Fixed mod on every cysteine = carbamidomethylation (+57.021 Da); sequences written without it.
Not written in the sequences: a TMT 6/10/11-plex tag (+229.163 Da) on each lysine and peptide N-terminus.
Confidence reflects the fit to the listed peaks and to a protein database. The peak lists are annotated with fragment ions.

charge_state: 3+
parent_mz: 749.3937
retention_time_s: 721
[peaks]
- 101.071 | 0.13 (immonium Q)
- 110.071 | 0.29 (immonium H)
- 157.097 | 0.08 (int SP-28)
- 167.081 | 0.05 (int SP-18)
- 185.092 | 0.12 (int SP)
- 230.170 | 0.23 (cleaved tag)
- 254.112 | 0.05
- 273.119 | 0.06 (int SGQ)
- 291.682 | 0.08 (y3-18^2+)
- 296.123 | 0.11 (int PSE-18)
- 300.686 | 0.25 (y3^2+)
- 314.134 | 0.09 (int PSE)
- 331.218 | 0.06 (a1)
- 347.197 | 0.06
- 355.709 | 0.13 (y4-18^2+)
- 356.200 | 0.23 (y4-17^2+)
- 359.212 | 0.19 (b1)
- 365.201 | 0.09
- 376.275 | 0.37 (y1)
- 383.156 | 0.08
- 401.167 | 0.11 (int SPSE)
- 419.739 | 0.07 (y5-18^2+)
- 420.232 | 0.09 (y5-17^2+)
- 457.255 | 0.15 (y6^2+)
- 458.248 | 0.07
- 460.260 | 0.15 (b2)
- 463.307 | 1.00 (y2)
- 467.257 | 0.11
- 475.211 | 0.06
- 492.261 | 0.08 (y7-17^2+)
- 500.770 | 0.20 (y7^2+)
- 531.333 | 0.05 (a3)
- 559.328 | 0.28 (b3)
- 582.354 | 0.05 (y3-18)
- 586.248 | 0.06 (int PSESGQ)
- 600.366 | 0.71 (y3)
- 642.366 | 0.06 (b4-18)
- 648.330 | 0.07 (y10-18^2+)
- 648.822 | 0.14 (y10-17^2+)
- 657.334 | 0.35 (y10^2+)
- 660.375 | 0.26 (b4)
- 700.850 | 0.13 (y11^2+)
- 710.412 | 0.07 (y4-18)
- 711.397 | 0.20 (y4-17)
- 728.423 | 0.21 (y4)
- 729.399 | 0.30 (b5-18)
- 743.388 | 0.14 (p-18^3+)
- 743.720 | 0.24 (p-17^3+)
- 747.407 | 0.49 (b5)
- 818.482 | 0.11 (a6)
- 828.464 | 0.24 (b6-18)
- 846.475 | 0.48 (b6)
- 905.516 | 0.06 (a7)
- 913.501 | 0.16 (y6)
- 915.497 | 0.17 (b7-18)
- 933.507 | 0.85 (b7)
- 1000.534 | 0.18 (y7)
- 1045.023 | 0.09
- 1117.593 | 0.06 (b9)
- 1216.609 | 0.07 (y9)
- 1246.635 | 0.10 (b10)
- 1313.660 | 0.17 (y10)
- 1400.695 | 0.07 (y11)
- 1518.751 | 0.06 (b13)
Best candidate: ETVTSVSPSESGQQHSK, probability 0.99
Mods: only the fixed ones
Chemical formula: C88[13C]8H158N24[15N]2O35
Monoisotopic mass: 2245.1592 Da
Mass error: +0.0 ppm
Explained intensity: 95%
Protein match: SEC23-interacting protein (SEC23IP, A0A8V0XG70)
Location: 847-863
Species: Gallus gallus
Measured neutral mass: 2245.159 Da
Stretches of unproven order: G12-Q13

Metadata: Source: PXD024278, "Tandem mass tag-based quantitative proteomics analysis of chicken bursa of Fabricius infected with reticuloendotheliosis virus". Sample from Gallus gallus. Recorded for this sample: strain: specific-pathogen-free chicken; material: bursa of Fabricius; fraction: 5. Digested with trypsin. The peptide ions were fragmented by HCD; the mass spectrometer was Q Exactive Plus.